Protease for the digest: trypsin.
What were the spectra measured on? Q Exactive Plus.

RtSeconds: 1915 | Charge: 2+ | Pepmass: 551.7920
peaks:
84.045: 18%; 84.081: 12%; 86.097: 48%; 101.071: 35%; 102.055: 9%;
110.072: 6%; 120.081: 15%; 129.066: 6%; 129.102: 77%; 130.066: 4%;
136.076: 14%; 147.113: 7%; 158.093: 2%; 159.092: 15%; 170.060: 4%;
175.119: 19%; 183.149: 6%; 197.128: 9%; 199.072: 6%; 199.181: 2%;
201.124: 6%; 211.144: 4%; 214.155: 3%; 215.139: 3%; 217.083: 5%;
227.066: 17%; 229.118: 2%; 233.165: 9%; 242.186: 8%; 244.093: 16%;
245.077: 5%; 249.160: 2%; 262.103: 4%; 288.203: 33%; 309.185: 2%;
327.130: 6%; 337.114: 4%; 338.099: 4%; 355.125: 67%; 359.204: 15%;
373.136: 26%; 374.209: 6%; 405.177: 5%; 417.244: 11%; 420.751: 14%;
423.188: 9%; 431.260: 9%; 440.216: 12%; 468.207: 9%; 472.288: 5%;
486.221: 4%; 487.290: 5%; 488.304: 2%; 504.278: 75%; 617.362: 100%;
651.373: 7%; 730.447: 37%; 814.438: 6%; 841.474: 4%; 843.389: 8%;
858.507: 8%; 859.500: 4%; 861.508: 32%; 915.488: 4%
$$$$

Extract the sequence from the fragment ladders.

The precursor m/z of 551.7920 at charge 2+ translates to a neutral mass of 1101.569 Da.

y series, C-terminal end first, starting from the mass of water plus a proton (19.018):
y1 175.119: +156.101 = R
y2 288.203: +113.084 = L/I
y3 417.244: +129.041 = E
y4 504.278: +87.034 = S
y5 617.362: +113.084 = L/I
y6 730.447: +113.085 = L/I
y7 858.507: +128.060 = Q
Whole peptide (MH+) minus the last y ion: 244.07 = maybe D + E, or M(+15.99) + P; order not shown

b ladder (N-terminus first), start = proton (1.007):
b2 245.077: +244.070 = maybe D + E, or M(+15.99) + P; order not shown
b3 373.136: +128.059 = Q
b4 486.221: +113.085 = L/I

Combined: <gap 244.070>QLLSELR. These steps give only the mass of each gap. L is written for L/I.

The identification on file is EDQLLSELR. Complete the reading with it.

The gap of 244.070 is ED, calculated 244.070.
Total: 1101.567 Da calculated, 1101.569 Da from the precursor.

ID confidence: 0.99
Assigned peaks:
y1 175.119
y2 288.203
y3 417.244
y4 504.278
y5 617.362
y5(2+) 309.185
y6 730.447
y7 858.507
b2 245.077
b3 373.136
b4 486.221
y1-17 158.093
y7-17 841.474
y7-18(2+) 420.751
b2-18 227.066
b3-18 355.125
b4-18 468.207
a1 102.055
a2 217.083
internal-LS 201.124
internal-DQ 244.093
immonium E-18 84.045
immonium L/I 86.097
immonium Q 101.071